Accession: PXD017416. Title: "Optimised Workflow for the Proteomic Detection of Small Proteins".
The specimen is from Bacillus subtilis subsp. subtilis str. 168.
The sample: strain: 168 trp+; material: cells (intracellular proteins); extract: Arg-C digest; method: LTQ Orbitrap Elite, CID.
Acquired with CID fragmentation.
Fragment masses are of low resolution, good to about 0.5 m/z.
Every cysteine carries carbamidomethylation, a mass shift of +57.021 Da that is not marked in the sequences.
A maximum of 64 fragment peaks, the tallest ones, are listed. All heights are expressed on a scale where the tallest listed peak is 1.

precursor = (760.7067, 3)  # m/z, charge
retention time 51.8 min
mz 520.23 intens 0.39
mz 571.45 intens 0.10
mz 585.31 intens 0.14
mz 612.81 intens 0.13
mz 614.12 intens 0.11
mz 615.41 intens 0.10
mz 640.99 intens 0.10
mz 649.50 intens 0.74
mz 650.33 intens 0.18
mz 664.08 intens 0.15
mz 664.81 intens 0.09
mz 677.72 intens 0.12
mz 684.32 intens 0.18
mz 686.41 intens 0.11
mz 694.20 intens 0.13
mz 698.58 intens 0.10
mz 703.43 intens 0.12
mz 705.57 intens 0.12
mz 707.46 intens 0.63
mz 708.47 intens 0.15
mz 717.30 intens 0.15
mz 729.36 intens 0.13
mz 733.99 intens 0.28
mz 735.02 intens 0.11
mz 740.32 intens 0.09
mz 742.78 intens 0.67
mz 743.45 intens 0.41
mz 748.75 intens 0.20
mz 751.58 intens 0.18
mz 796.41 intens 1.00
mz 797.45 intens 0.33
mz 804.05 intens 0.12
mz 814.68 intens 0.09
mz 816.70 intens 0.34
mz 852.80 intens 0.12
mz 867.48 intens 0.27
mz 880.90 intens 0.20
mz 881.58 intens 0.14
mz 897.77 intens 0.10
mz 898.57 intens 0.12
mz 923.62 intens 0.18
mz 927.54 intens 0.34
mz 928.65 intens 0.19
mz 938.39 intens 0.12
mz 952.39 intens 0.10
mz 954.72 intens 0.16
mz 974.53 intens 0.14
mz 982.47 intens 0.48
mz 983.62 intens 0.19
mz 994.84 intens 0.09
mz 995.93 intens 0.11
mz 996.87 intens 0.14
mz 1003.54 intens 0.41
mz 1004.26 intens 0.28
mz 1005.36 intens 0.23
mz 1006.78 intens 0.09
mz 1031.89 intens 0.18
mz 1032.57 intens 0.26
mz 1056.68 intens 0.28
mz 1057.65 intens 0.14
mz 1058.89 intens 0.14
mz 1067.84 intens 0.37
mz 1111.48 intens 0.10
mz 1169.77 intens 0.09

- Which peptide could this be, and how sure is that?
  DGVTIAKEIELEDAFENMGAK (99%)

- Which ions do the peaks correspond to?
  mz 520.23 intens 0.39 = y5
mz 571.45 intens 0.10 = unassigned
mz 585.31 intens 0.14 = b11^2
mz 612.81 intens 0.13 = y11^2
mz 614.12 intens 0.11 = unassigned
mz 615.41 intens 0.10 = unassigned
mz 640.99 intens 0.10 = unassigned
mz 649.50 intens 0.74 = unassigned
mz 650.33 intens 0.18 = unassigned
mz 664.08 intens 0.15 = unassigned
mz 664.81 intens 0.09 = unassigned
mz 677.72 intens 0.12 = unassigned
mz 684.32 intens 0.18 = unassigned
mz 686.41 intens 0.11 = unassigned
mz 694.20 intens 0.13 = unassigned
mz 698.58 intens 0.10 = unassigned
mz 703.43 intens 0.12 = unassigned
mz 705.57 intens 0.12 = unassigned
mz 707.46 intens 0.63 = b13^2
mz 708.47 intens 0.15 = unassigned
mz 717.30 intens 0.15 = unassigned
mz 729.36 intens 0.13 = unassigned
mz 733.99 intens 0.28 = y13^2 or b14-H2O^2
mz 735.02 intens 0.11 = unassigned
mz 740.32 intens 0.09 = unassigned
mz 742.78 intens 0.67 = b14^2
mz 743.45 intens 0.41 = unassigned
mz 748.75 intens 0.20 = unassigned
mz 751.58 intens 0.18 = unassigned
mz 796.41 intens 1.00 = y7
mz 797.45 intens 0.33 = y7+i
mz 804.05 intens 0.12 = unassigned
mz 814.68 intens 0.09 = unassigned
mz 816.70 intens 0.34 = b15^2
mz 852.80 intens 0.12 = unassigned
mz 867.48 intens 0.27 = y8
mz 880.90 intens 0.20 = b16^2
mz 881.58 intens 0.14 = unassigned
mz 897.77 intens 0.10 = unassigned
mz 898.57 intens 0.12 = unassigned
mz 923.62 intens 0.18 = unassigned
mz 927.54 intens 0.34 = b9
mz 928.65 intens 0.19 = b9+i
mz 938.39 intens 0.12 = unassigned
mz 952.39 intens 0.10 = unassigned
mz 954.72 intens 0.16 = y17^2
mz 974.53 intens 0.14 = unassigned
mz 982.47 intens 0.48 = y9
mz 983.62 intens 0.19 = y9+i
mz 994.84 intens 0.09 = unassigned
mz 995.93 intens 0.11 = unassigned
mz 996.87 intens 0.14 = unassigned
mz 1003.54 intens 0.41 = b18^2
mz 1004.26 intens 0.28 = unassigned
mz 1005.36 intens 0.23 = unassigned
mz 1006.78 intens 0.09 = unassigned
mz 1031.89 intens 0.18 = unassigned
mz 1032.57 intens 0.26 = unassigned
mz 1056.68 intens 0.28 = b10
mz 1057.65 intens 0.14 = b10+i
mz 1058.89 intens 0.14 = unassigned
mz 1067.84 intens 0.37 = b20^2
mz 1111.48 intens 0.10 = y10
mz 1169.77 intens 0.09 = b11

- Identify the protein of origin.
  Chaperonin GroEL (groEL, P28598), residues 51 to 71.

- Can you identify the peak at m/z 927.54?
  At m/z 927.54 the ion is b9, which denotes the first 9 residues (DGVTIAKEI), charge 1+.

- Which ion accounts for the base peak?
  The ion y7 gives the peak at m/z 796.41; it corresponds to the last 7 residues (FENMGAK), charge 1+.